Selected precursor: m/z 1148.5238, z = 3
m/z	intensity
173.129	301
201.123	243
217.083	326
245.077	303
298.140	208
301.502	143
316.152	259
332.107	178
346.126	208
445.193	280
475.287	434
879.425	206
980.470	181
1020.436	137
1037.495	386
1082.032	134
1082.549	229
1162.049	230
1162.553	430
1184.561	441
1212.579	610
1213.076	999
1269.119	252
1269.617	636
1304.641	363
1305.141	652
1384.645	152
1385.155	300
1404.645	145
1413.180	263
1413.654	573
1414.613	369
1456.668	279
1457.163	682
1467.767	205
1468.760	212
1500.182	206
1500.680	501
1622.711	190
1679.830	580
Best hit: VTDESSGC[Carbamidomethyl]ALTC[Carbamidomethyl]AQFHPDGLIFGTGTMDSQIK
Probability correct: 0.99
Intensity explained: 89%
Cleavages seen: 18 of 31
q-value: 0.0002
Organism: Gallus gallus
Neutral mass: 3442.550 Da
Order not fixed by the main ion series: V1-T2, A13-H16, P17-D18, G19-I21, G25-D28, S29-K32
Peak assignments:
173.129	301	a2
201.123	243	b2
217.083	326	int(TD)
245.077	303	int(DE)
298.140	208	b3-H2O
301.502	143	?
316.152	259	b3
332.107	178	int(DES)
346.126	208	int(TDE)
445.193	280	b4
475.287	434	y4
879.425	206	y8
980.470	181	y9
1020.436	137	b10
1037.495	386	y10
1082.032	134	y20 2+
1082.549	229	?
1162.049	230	y21 2+
1162.553	430	y21 2+ isotope
1184.561	441	y11
1212.579	610	y22 2+
1213.076	999	y22 2+ isotope
1269.119	252	y23 2+
1269.617	636	y23 2+ isotope
1304.641	363	y24 2+
1305.141	652	y24 2+ isotope
1384.645	152	y25 2+
1385.155	300	y25 2+ isotope
1404.645	145	y26-NH3 2+
1413.180	263	y26 2+
1413.654	573	?
1414.613	369	?
1456.668	279	y27 2+
1457.163	682	y27 2+ isotope
1467.767	205	y14
1468.760	212	y14 isotope
1500.182	206	y28 2+
1500.680	501	y28 2+ isotope
1622.711	190	?
1679.830	580	y16

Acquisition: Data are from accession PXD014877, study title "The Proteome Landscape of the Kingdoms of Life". Sample conditions: organism: Gallus gallus; fraction: high-pH fraction 7. Digestion enzyme: trypsin. Instrument used: Q Exactive. Fragmentation used: HCD.